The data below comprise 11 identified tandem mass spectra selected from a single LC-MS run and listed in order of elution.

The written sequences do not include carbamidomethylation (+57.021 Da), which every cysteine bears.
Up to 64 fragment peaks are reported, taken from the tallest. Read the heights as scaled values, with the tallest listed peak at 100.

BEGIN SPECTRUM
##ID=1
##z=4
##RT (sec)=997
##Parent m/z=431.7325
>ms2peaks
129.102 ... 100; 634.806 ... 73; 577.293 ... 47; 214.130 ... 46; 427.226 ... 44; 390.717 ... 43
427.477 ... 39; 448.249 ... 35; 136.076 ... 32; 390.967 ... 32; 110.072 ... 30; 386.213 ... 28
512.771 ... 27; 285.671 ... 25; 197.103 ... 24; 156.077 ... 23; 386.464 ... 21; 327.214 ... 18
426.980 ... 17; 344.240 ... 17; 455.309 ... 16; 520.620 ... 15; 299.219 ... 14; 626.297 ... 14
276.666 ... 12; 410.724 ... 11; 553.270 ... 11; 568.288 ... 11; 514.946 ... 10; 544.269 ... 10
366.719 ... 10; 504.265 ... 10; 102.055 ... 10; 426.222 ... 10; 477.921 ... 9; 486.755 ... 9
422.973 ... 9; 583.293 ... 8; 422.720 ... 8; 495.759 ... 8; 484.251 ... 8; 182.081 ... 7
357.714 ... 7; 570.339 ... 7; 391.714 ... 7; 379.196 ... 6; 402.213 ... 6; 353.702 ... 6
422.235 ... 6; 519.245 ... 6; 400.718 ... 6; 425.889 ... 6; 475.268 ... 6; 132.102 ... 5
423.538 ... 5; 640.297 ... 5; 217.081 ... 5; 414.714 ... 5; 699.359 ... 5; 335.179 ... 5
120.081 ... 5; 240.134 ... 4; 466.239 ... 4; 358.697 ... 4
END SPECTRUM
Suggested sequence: GRLKDEEIRCRKY at M+1
Confidence: 0.99
Modified residues: only the fixed ones | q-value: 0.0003
Identified fragments:
ion	m/z
y1	182.081
y6++	448.249
y7++	512.771
y8++	577.293
y9++	634.806
y9+++	423.538
y10+++	466.239
b2	214.130
b3	327.214
b4	455.309
b5	570.339
b5++	285.671
b7++	414.714
y8-H2O++	568.288
b2-NH3	197.103
b5-H2O++	276.666
a3	299.219
parent-H2O++++	426.980
parent-NH3++++	427.226
imm. E	102.055
imm. Y	136.076
parent-NH3++++ M+1	427.477

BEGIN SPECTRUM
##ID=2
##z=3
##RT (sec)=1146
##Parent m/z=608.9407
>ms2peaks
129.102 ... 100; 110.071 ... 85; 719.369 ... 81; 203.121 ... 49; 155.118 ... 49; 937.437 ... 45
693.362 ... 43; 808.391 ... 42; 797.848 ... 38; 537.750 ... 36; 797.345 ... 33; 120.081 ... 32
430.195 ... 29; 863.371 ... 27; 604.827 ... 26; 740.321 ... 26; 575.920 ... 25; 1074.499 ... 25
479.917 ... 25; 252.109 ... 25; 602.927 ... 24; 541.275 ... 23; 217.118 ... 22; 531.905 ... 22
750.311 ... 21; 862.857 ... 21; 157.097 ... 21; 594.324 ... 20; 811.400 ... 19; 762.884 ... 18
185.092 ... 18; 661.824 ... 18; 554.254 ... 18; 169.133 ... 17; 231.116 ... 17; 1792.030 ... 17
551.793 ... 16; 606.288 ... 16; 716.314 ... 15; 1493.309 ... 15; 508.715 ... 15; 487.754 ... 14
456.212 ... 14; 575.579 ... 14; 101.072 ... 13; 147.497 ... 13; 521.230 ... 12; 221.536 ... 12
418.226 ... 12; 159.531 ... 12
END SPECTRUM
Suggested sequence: VMNHMHHEDQQVRY at M+1
Confidence: 0.99
Modified residues: none | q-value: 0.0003
Identified fragments:
ion	m/z
y5	693.362
y6	808.391
y7	937.437
y8	1074.499
y8++	537.750
y9++	606.288
y11++	740.321
y12++	797.345
y12+++	531.905
y13++	862.857
y13+++	575.579
b2	231.116
b6	750.311
b8++	508.715
a2	203.121
parent-NH3+++	602.927
imm. Q	101.072
imm. H	110.071
y12++ M+1	797.848

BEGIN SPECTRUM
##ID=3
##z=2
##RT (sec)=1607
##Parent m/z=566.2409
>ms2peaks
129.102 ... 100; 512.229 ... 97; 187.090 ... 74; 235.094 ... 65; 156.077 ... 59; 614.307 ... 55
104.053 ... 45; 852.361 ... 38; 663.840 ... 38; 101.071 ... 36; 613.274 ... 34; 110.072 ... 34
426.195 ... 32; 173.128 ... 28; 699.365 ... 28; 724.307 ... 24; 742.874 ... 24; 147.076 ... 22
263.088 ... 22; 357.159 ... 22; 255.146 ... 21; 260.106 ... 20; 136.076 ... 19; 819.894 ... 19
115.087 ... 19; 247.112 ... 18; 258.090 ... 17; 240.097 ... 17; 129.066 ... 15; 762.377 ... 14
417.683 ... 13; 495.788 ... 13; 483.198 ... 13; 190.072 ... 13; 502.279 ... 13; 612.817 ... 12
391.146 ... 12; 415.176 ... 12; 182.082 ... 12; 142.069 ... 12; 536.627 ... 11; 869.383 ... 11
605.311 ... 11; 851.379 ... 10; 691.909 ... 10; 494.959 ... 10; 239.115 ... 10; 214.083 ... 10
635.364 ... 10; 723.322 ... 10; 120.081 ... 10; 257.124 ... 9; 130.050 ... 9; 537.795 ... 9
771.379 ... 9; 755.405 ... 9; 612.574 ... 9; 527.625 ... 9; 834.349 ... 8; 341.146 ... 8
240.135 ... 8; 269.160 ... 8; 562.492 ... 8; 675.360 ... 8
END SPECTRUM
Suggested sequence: MMQQTPCVH
Confidence: 0.99
Modified residues: only the fixed ones | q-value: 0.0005
Identified fragments:
ion	m/z
y1	156.077
y2	255.146
y3	415.176
y4	512.229
y5	613.274
b2	263.088
b3	391.146
y6-H2O	723.322
y6-NH3	724.307
y7-H2O	851.379
y7-NH3	852.361
y7-H2O++	426.195
a2	235.094
internal PCV	357.159
imm. Q	101.071
imm. M	104.053
imm. H	110.072

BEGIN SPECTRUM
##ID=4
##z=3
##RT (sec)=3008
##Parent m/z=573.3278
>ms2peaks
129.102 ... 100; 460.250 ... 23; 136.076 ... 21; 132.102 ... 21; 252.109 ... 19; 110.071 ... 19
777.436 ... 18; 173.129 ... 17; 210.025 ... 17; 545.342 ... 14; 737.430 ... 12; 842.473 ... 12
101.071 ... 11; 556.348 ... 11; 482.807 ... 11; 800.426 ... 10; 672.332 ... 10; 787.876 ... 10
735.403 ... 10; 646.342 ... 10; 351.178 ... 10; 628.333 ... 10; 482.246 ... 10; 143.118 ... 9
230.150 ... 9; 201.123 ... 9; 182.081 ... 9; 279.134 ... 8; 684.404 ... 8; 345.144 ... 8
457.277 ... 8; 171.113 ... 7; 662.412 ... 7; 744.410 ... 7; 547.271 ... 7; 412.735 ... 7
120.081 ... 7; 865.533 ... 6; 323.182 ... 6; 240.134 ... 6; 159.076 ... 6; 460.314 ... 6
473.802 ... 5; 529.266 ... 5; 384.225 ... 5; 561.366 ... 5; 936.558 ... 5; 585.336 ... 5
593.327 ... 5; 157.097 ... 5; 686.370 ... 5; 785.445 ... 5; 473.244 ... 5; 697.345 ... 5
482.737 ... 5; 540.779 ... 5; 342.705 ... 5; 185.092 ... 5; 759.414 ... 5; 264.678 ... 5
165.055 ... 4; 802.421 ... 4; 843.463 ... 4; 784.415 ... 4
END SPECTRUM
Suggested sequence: VAKGTVQTGVDTTKTVL
Confidence: 0.99
Modified residues: none | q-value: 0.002
Identified fragments:
ion	m/z
y1	132.102
y4	460.314
y5	561.366
y6	662.412
y7	777.436
b2	171.113
b5	457.277
b6	556.348
b7	684.404
b7++	342.705
b8	785.445
b9	842.473
b15++	744.410
b8-H2O++	384.225
b9-H2O++	412.735
b15-H2O++	735.403
a2	143.118
imm. Q	101.071

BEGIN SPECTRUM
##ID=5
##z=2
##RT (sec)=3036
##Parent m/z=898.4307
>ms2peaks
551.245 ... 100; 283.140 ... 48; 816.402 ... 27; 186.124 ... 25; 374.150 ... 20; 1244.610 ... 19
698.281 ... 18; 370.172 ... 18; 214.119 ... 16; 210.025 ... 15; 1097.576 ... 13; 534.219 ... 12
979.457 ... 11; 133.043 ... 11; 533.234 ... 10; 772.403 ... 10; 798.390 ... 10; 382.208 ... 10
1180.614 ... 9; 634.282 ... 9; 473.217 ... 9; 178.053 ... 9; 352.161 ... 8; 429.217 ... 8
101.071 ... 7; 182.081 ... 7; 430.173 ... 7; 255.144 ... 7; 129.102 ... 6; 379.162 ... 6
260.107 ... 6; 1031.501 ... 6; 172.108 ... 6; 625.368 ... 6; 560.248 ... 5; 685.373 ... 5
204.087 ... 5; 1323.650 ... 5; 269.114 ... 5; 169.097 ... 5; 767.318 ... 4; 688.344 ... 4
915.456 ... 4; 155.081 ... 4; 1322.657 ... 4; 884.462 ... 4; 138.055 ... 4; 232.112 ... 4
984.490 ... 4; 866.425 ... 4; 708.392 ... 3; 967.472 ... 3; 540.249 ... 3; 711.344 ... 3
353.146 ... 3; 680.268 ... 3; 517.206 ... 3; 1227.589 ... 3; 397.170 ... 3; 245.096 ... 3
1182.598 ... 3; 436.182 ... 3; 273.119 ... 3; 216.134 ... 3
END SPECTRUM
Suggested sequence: NVCVSKQPAIM(ox)PGQSY at M+1
Confidence: 0.99
Modified residues: oxidation on M11 | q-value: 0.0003
Identified fragments:
ion	m/z
y1	182.081
y2	269.114
y3	397.170
y5	551.245
y6	698.281
y9	979.457
b2	214.119
b3	374.150
b4	473.217
b5	560.248
b6	688.344
b7	816.402
b9	984.490
b10	1097.576
b11	1244.610
y3-H2O	379.162
y4-H2O	436.182
y5-H2O	533.234
y5-NH3	534.219
y6-CH4SO	634.282
y6-H2O	680.268
y9-CH4SO	915.456
b7-H2O	798.390
b9-NH3	967.472
b11-CH4SO	1180.614
b11-NH3	1227.589
b12-H2O	1323.650
a2	186.124
internal PG	155.081
internal PA	169.097
internal SK	216.134
internal VC-CO	232.112
internal M(ox)P	245.096
internal VC	260.107
internal GQS	273.119
internal PGQ	283.140
internal PGQS	370.172
internal PAIM(ox)	429.217
internal M(ox)PGQ	430.173
imm. Q	101.071
imm. C(cam)	133.043

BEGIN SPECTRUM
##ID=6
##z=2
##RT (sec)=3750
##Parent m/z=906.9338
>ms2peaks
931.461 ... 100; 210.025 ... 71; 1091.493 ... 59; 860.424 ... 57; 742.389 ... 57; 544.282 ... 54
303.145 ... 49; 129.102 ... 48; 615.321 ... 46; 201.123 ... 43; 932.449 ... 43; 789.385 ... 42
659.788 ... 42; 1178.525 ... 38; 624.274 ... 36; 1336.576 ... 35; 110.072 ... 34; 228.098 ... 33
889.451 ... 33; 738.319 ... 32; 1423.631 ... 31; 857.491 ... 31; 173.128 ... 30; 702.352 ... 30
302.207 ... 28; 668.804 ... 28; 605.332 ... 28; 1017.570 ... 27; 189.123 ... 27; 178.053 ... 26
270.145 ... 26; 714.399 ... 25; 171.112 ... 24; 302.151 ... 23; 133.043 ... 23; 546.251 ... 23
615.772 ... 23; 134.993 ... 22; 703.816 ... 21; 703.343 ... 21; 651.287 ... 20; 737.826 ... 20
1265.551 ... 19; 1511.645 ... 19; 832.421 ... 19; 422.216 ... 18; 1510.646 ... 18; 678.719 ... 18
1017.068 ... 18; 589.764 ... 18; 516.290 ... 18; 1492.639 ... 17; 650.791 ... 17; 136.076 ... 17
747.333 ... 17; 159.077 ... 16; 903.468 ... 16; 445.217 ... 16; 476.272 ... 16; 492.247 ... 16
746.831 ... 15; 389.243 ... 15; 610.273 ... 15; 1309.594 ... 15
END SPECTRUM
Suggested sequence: SRSNVASSAACSSASSLGL at M+1
Confidence: 0.99
Modified residues: only the fixed ones | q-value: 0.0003
Identified fragments:
ion	m/z
y2	189.123
y3	302.207
y4	389.243
y5	476.272
b4	445.217
b5	544.282
b6	615.321
b7	702.352
b8	789.385
b9	860.424
b10	931.461
b11	1091.493
b11++	546.251
b12	1178.525
b12++	589.764
b13	1265.551
b14	1336.576
b14++	668.804
b15	1423.631
b16	1510.646
y2-H2O	171.112
b13-H2O++	624.274
b14-H2O++	659.788
b16-H2O	1492.639
b16-H2O++	746.831
a5	516.290
a10	903.468
internal AS	159.077
internal SL-CO	173.128
internal SL	201.123
imm. C(cam)	133.043
b16-H2O++ M+1	747.333
b16 M+1	1511.645

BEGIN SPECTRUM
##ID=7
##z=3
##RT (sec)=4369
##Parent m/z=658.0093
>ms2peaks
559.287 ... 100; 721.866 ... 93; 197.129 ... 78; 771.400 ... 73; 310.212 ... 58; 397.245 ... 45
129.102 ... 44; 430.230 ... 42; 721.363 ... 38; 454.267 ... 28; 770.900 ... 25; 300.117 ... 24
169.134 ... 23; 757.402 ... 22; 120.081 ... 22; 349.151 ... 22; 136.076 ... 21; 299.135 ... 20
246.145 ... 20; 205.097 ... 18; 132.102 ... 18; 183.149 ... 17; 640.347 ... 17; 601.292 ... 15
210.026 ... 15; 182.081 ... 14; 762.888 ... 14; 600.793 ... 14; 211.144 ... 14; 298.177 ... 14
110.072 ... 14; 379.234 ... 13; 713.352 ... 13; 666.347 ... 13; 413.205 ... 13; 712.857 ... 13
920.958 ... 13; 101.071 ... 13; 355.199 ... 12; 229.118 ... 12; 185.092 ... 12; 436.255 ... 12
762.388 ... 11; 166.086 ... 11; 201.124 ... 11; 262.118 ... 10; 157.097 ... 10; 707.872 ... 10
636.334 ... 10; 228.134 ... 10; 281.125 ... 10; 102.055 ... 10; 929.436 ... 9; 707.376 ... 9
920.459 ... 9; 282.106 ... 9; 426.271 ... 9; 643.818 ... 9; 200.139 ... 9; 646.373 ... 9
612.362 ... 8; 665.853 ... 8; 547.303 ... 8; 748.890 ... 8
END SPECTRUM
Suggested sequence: VGNKCDLREQIQVPSNL at M+2
Confidence: 0.85
Modified residues: only the fixed ones | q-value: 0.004
Identified fragments:
ion	m/z
y1	132.102
y2	246.145
y4	430.230
b2	157.097
b10++	600.793
b12++	721.363
b13++	770.900
y2-H2O	228.134
y2-NH3	229.118
y4-NH3	413.205
b12-NH3++	712.857
b13-NH3++	762.388
a2	129.102
internal PSN-H2O	281.125
internal PSN	299.135
imm. Q	101.071
imm. E	102.055
b10++ M+1	601.292
b12-NH3++ M+1	713.352
b12++ M+1	721.866
b13-NH3++ M+1	762.888
b13++ M+1	771.400

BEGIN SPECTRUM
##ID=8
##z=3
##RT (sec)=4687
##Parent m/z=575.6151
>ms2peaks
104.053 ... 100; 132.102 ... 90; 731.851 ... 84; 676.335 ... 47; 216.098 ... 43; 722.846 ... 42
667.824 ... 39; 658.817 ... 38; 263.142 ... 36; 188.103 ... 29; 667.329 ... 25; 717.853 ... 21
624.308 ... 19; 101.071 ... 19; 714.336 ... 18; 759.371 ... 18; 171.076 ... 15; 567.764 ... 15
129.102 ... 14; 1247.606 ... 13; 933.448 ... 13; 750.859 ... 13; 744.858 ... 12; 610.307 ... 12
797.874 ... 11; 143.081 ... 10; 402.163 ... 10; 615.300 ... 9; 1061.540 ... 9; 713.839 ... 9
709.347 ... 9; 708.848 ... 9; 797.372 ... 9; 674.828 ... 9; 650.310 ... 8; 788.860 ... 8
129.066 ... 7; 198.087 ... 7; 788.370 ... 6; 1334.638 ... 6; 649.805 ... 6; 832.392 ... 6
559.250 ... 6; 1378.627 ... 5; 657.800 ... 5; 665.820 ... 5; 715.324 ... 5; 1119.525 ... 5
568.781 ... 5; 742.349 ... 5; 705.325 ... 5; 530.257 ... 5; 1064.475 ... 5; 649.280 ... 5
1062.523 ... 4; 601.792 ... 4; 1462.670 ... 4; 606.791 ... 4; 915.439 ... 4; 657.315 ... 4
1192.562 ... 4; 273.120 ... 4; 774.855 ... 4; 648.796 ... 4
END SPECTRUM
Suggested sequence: NTGEKTTMRDLSQML
Confidence: 0.99
Modified residues: none | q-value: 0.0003
Identified fragments:
ion	m/z
y1	132.102
y2	263.142
b2	216.098
b3	273.120
b4	402.163
b5	530.257
b10++	567.764
b11	1247.606
b11++	624.308
b12	1334.638
b12++	667.824
b13++	731.851
b14++	797.372
y12-H2O++	717.853
b2-H2O	198.087
b7-H2O	714.336
b7-NH3	715.324
b10-NH3++	559.250
b11-H2O++	615.300
b12-H2O++	658.817
b13-H2O++	722.846
b14-H2O++	788.370
b14-NH3++	788.860
a2	188.103
imm. Q	101.071
imm. M	104.053
b14++ M+1	797.874

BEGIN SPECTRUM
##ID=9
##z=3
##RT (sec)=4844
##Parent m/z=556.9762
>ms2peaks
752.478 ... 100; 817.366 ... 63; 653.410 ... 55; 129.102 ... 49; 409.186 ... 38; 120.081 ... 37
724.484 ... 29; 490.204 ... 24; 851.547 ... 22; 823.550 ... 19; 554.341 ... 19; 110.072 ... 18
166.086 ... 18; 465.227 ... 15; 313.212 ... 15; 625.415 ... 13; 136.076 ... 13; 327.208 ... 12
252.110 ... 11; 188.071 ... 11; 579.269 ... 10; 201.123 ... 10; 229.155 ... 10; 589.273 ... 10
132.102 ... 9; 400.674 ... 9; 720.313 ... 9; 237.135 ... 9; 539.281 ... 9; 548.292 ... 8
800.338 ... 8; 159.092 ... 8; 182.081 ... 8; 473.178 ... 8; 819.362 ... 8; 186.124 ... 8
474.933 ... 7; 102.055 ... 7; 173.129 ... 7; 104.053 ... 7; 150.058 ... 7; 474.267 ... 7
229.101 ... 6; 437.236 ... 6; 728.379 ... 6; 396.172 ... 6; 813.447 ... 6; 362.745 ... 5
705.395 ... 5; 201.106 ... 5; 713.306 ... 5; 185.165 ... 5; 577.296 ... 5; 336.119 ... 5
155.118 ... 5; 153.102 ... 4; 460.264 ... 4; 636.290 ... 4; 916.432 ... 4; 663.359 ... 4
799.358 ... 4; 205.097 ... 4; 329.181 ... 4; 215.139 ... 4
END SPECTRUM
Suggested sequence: LRVQGVVVPMVHNGY at M+1
Confidence: 0.99
Modified residues: none | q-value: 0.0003
Identified fragments:
ion	m/z
y1	182.081
y4	490.204
y5	589.273
y6	720.313
y7	817.366
y7++	409.186
y8	916.432
b5	554.341
b6	653.410
b6++	327.208
b7	752.478
b8	851.547
y3-NH3	336.119
y4-NH3	473.178
y7-NH3	800.338
y7-NH3++	400.674
a6	625.415
a7	724.484
a8	823.550
internal PM-CO	201.106
internal PM	229.101
internal VH	237.135
internal HN	252.110
internal PMVH	465.227
internal PMVHN	579.269
internal PMVHNG	636.290
imm. M	104.053
imm. H	110.072
imm. Y	136.076

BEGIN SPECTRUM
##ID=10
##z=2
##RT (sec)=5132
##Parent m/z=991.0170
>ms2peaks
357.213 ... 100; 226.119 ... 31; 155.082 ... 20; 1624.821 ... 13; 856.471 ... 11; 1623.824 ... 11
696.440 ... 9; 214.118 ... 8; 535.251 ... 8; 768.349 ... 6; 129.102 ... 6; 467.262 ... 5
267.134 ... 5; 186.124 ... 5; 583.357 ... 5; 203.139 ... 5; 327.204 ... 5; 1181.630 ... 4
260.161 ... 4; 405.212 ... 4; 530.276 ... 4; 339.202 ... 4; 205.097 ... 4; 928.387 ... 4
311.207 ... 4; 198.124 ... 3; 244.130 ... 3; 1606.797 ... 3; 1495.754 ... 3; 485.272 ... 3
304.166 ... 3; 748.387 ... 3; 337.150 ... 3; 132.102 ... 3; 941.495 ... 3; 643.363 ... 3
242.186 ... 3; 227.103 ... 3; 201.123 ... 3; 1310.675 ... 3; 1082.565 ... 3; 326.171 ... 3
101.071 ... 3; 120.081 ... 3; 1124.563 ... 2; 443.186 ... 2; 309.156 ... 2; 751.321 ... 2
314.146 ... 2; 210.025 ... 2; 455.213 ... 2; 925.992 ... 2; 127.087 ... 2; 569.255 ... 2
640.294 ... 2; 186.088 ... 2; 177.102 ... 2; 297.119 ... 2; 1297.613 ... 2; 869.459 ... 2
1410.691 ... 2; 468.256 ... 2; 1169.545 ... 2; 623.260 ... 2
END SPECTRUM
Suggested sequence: NVLKQICPEVENAQPGAL at M+1
Confidence: 0.99
Modified residues: only the fixed ones | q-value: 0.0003
Identified fragments:
ion	m/z
y1	132.102
y2	203.139
y3	260.161
y4	357.213
y5	485.272
y11	1124.563
b2	214.118
b3	327.204
b5	583.357
b6	696.440
b7	856.471
b9	1082.565
b10	1181.630
b11	1310.675
b13	1495.754
b13++	748.387
b14	1623.824
y4-H2O	339.202
b14-NH3	1606.797
a2	186.124
internal PG-CO	127.087
internal PG	155.082
internal NA	186.088
internal QP-CO	198.124
internal QP	226.119
internal PE	227.103
internal LK	242.186
internal NAQ	314.146
internal PEV	326.171
internal ENAQ	443.186
internal PEVE	455.213
internal KQIC	530.276
internal PEVEN	569.255
internal PEVENA	640.294
imm. Q	101.071
b14 M+1	1624.821

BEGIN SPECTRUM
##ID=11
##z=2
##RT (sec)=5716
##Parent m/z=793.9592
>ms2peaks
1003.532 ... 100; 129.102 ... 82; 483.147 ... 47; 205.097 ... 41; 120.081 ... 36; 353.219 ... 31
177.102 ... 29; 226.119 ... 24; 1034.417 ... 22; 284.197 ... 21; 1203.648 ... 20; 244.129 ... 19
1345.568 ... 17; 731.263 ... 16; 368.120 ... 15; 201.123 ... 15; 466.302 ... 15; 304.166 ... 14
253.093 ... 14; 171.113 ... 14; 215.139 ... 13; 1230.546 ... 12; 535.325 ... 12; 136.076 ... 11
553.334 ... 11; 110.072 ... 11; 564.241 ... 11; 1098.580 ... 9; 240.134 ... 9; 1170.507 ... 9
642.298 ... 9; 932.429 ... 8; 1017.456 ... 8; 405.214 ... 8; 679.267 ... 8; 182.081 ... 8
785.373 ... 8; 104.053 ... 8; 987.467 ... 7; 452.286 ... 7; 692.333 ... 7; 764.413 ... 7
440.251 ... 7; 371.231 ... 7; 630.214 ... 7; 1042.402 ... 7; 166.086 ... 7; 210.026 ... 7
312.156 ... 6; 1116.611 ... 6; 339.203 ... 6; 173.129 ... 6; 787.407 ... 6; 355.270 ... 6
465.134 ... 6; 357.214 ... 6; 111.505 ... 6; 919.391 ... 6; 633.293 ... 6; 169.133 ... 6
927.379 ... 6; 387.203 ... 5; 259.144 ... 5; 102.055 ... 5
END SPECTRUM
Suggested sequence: LGLVSLPAASVAGRQF at M+1
Confidence: 0.90
Modified residues: none | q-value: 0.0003
Identified fragments:
ion	m/z
y1	166.086
y10	1003.532
y11	1116.611
y12	1203.648
b2	171.113
b3	284.197
b5-H2O	452.286
internal PAA	240.134
internal LPAA	353.219
internal GLVS	357.214
imm. F	120.081

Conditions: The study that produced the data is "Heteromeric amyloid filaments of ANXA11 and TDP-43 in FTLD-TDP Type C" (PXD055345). The biological source of the sample is Homo sapiens. Experimental condition: material: prefrontal cortex, sarkosyl-insoluble filament extract; clinical group: FTLD-TDP type C; extract: sarkosyl-insoluble, chymotrypsin digest; fraction: 3. Digestion enzyme: chymotrypsin. Instrument: Q Exactive Plus; fragmentation: HCD.